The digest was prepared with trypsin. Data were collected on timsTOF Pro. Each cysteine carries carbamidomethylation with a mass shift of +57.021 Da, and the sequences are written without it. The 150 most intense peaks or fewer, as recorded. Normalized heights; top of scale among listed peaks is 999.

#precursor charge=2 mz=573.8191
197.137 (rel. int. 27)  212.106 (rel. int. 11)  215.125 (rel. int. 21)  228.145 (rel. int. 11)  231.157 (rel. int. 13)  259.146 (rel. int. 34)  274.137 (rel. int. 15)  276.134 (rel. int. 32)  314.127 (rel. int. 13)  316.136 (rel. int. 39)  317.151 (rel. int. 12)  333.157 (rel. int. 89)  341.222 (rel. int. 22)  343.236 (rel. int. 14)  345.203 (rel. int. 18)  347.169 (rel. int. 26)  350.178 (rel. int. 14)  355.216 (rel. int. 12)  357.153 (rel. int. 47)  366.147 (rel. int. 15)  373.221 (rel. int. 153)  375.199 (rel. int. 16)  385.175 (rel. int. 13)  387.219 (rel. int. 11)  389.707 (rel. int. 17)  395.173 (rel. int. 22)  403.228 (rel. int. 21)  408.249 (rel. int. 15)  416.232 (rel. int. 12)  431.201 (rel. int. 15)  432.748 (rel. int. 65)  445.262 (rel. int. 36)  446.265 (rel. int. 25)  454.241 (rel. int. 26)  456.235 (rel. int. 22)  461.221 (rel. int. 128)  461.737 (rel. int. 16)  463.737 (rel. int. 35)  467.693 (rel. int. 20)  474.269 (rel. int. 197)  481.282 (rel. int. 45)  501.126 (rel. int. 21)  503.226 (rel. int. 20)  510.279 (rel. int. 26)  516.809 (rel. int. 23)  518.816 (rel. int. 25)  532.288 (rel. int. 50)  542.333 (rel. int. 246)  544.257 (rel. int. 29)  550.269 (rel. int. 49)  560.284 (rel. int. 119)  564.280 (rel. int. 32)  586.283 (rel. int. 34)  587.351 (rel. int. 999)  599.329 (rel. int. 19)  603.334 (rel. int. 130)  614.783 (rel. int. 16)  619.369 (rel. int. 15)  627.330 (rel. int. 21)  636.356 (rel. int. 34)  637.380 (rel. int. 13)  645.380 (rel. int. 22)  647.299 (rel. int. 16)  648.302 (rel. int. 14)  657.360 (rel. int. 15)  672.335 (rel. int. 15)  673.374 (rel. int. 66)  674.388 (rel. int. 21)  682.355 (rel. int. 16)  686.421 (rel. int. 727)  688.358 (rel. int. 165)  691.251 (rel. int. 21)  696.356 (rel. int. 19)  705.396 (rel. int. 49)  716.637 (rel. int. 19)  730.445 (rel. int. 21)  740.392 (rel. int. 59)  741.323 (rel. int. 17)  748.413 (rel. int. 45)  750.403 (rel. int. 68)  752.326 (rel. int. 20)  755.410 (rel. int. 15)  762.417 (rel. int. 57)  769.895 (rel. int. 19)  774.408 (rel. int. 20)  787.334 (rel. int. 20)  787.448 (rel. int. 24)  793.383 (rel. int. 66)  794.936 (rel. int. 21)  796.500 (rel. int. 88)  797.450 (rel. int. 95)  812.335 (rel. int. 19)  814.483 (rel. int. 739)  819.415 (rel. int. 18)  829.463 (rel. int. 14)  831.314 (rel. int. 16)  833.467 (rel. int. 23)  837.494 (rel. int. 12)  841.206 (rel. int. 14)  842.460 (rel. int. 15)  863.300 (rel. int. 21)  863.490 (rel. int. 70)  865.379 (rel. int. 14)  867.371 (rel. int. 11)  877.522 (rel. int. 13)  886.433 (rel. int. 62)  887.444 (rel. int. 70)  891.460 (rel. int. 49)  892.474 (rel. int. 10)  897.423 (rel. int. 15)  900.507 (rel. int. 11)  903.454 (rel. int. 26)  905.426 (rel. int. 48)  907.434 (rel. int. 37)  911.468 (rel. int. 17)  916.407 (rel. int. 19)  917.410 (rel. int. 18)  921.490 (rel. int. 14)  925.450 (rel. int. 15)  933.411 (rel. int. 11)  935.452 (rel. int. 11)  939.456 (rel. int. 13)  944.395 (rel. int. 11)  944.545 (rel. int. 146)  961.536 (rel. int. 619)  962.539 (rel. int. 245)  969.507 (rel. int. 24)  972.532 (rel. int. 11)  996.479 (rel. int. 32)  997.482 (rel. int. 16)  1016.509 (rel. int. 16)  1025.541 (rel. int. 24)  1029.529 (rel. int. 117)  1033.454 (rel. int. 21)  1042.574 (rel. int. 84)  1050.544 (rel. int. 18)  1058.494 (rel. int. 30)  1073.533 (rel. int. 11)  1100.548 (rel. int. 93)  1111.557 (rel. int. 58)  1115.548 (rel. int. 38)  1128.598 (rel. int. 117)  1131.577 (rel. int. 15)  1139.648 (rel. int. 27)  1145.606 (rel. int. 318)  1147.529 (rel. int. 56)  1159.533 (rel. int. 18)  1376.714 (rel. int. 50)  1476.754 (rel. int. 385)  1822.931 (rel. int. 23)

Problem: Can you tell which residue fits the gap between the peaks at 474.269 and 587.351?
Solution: The gap comes to 113.082. The residue that fits is leucine or isoleucine (L/I), residue mass 113.084.

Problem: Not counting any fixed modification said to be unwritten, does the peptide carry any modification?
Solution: The answer is no.

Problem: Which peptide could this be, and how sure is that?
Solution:
#1 NAFQVLTPTR (99%)

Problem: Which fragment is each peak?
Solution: y5 at 587.351, y7 at 814.483, y6 at 686.421, y8 at 961.536, y8 isotope at 962.539, y4 at 474.269, y3 at 373.221, b4 at 461.221, b5 at 560.284, y7-NH3 at 797.450, b3 at 333.157, b6 at 673.374, a5 at 532.288, y8++ at 481.282, b3-NH3 at 316.136, y2-NH3 at 259.146, int(FQ) at 276.134, int(QVL) at 341.222, b7 at 774.408, y3-H2O at 355.216, b9 at 972.532